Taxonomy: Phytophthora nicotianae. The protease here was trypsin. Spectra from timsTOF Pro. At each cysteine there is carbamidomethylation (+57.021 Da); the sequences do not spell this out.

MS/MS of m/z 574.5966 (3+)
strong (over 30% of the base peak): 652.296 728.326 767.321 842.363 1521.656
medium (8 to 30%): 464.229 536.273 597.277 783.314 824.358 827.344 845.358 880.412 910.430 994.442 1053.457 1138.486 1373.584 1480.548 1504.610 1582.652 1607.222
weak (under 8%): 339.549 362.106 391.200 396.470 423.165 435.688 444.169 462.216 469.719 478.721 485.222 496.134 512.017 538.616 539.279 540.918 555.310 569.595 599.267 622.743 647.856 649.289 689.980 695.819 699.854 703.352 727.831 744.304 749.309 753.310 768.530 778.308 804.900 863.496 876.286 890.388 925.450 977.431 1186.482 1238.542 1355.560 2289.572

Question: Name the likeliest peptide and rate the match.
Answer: SLMHQMNLDDFENK [99%]

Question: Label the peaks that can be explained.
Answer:
652.296  y5
767.321  y6
880.412  y7
994.442  y8
695.819  y11^2
1521.656  y12
597.277  b5
728.326  b6
842.363  b7
749.309  y6-H2O
977.431  y8-NH3
1373.584  y11-NH3
1504.610  y12-NH3
824.358  b7-H2O
469.719  b8-NH3^2
1053.457  b9-NH3